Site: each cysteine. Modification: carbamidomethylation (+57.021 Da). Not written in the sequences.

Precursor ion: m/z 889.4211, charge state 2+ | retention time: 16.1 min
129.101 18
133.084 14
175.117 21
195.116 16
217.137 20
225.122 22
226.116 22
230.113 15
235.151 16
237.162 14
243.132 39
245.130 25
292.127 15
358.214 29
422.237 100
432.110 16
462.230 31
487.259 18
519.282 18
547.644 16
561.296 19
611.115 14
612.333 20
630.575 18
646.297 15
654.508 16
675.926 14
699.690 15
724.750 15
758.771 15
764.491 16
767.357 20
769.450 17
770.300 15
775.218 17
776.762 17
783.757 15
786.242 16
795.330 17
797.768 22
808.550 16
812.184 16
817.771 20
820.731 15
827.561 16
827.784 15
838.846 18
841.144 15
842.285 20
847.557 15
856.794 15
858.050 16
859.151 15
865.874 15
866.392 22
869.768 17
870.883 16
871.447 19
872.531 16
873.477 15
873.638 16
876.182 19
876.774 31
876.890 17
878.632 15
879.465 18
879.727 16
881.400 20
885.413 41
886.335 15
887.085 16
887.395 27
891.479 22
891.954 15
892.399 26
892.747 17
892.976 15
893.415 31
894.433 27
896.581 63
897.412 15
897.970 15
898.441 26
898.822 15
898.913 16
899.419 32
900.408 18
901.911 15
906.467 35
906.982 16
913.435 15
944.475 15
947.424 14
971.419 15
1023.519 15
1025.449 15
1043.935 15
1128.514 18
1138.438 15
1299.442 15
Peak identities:
175.117 → y1 +R
561.296 → y4 +EEK
1128.514 → y9
646.297 → y10 2+ +Y
767.357 → y12 2+ +LE
245.130 → b2 +ML
358.214 → b3 +L
487.259 → b4 +E
866.392 → b7 +YTD
894.433 → y7-H2O
217.137 → a2
Candidate sequences:
1. MLLEYTDTSYEEKR (0.90)
Elemental formula: C77H120N18O28S | Theoretical neutral mass: 1776.8240 Da | Precursor mass error: +2.0 ppm | Intensity explained: 12% | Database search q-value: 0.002 | Residues the ladder does not order: M1-L2, T6-D7, T8-Y10, E11-K13

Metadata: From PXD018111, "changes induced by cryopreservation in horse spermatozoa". Species: Equus caballus. The study examines how cryopreservation changes the proteome of stallion spermatozoa. It uses a split-sample design: each ejaculate was divided into a fresh aliquot and a frozen-thawed aliquot. Samples were pooled per stallion before LC-MS/MS proteomics. Sample conditions: material: spermatozoa; method: UHPLC-Q-TOF MS/MS, positive mode. The sample was digested using trypsin. Fragmentation: CID.